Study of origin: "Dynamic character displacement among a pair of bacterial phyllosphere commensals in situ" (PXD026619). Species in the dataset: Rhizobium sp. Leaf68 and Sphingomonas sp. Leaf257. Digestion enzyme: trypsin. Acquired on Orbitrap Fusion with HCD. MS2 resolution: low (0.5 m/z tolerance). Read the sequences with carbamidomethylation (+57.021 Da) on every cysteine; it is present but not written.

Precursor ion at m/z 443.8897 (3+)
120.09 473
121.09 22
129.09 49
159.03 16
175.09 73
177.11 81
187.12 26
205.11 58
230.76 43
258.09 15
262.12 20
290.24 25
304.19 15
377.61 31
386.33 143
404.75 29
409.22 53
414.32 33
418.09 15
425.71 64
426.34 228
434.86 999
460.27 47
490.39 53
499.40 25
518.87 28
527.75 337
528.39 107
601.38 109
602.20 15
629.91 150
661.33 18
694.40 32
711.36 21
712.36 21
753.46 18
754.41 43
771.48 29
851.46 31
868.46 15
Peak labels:
175.09,y1 +R
304.19,y2 +E
460.27,y3 +R
230.76,y3 2+
771.48,y6 +PVD
386.33,y6 2+
868.46,y7 +P
434.86,y7 2+
499.40,y8 2+ +E
527.75,y9 2+ +G
601.38,y10 2+ +F
629.91,y11 2+ +G
129.09,b2 +AG
754.41,y6-NH3
851.46,y7-NH3
490.39,y8-H2O 2+
518.87,y9-H2O 2+
120.09,immonium F
Candidate sequences:
1. AGFGEPPVDRER 0.99
Molecular formula: C57H88N18O19
Precursor mass error: -0.0 ppm
Intensity explained: 74%
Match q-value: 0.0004
Observed mass: 1328.647 Da